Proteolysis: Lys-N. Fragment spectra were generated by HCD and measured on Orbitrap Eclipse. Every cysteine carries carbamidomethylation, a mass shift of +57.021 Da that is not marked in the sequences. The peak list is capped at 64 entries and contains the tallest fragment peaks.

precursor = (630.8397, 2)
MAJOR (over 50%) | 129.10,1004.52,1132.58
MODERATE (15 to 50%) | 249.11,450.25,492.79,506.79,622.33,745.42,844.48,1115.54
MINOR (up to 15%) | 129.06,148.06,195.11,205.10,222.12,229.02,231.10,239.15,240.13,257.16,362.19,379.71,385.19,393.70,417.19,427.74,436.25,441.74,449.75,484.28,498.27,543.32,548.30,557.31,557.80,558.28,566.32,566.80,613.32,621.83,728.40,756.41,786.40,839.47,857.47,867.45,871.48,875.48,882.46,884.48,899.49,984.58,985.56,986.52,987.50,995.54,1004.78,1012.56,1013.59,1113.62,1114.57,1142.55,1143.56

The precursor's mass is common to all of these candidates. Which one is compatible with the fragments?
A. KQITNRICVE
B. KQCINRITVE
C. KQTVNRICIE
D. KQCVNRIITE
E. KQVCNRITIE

D (KQCVNRIITE). Matched b and y ions: 6 for A, 8 for B, 6 for C, 17 for D and 12 for E.

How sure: very high, 99%
Explained peaks:
ion	m/z
y1	148.06
y2-H2O	231.10
b2-H2O	239.15
b2-NH3	240.13
y2	249.11
b2	257.16
y3	362.19
b6-NH3²⁺	385.19
b6²⁺	393.70
b3	417.19
b7-NH3²⁺	441.74
b7²⁺	450.25
b8-NH3²⁺	498.27
b8²⁺	506.79
b9-H2O²⁺	548.30
b9²⁺	557.31
y9-NH3²⁺	558.28
precursor-H2O²⁺	621.83
precursor-NH3²⁺	622.33
y6-NH3	728.40
y6	745.42
b6	786.40
y7	844.48
b7-NH3	882.46
b7	899.49
a8	984.58
y8-H2O	986.52
y8-NH3	987.50
b8-NH3	995.54
y8	1004.52
b8	1012.56
b9	1113.62
y9-H2O	1114.57
y9-NH3	1115.54
y9	1132.58